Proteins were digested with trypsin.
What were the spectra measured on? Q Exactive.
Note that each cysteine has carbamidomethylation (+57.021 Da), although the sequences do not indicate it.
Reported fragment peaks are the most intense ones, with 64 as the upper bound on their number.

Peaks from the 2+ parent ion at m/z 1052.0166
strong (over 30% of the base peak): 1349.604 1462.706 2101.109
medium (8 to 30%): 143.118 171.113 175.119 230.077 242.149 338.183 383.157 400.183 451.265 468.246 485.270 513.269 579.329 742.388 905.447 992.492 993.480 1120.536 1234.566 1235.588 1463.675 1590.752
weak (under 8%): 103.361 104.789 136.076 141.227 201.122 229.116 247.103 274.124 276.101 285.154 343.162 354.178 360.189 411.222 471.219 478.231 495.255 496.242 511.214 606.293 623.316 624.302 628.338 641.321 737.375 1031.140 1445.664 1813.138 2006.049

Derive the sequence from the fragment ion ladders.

The 2+ precursor at m/z 1052.0166 corresponds to a neutral mass of 2102.019 Da.

From a start of water plus a proton (19.018), the y ions read from the C-terminal end:
y1 175.119: +156.101 = R
y2 338.183: +163.064 = Y
y3 451.265: +113.082 = L/I
y4 579.329: +128.064 = Q
y5 742.388: +163.059 = Y
y6 905.447: +163.059 = Y
y7 992.492: +87.045 = S
y8 1120.536: +128.044 = Q
y9 1234.566: +114.030 = N
y10 1349.604: +115.038 = D
y11 1462.706: +113.102 = L/I
y12 1590.752: +128.046 = Q
Gap between the last y ion and the whole peptide (MH+): 512.27 = an unresolved gap

b ladder from the N-terminus, baseline proton = 1.007:
b2 171.113: +170.106 = possibly A + V, or G + L/I
b3 285.154: +114.041 = N
b4 400.183: +115.029 = D
b5 513.269: +113.086 = L/I
b6 641.321: +128.052 = Q

Combined: {170.106}NDLQLDNQSYYQLYR. These steps give only the mass of each gap. L stands for leucine or isoleucine, which have the same mass.

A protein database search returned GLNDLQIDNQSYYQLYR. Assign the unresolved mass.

GL weighs 170.106, for the gap of 170.106.
The whole peptide comes to 2102.007 Da, against 2102.019 measured.

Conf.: 90%
Peaks accounted for:
175.119 → y_1
338.183 → y_2
451.265 → y_3
579.329 → y_4
742.388 → y_5
905.447 → y_6
992.492 → y_7
1120.536 → y_8
1234.566 → y_9
1349.604 → y_10
1462.706 → y_11
1590.752 → y_12
171.113 → b_2
285.154 → b_3
400.183 → b_4
513.269 → b_5
641.321 → b_6
1445.664 → y_11-NH3
383.157 → b_4-NH3
495.255 → b_5-H2O
496.242 → b_5-NH3
623.316 → b_6-H2O
624.302 → b_6-NH3
737.375 → b_7-NH3
143.118 → a_2
485.270 → a_5
201.122 → internal DL-CO
229.116 → internal DL
230.077 → internal ND
242.149 → internal LQ
343.162 → internal LND
471.219 → internal NDLQ
136.076 → imm Y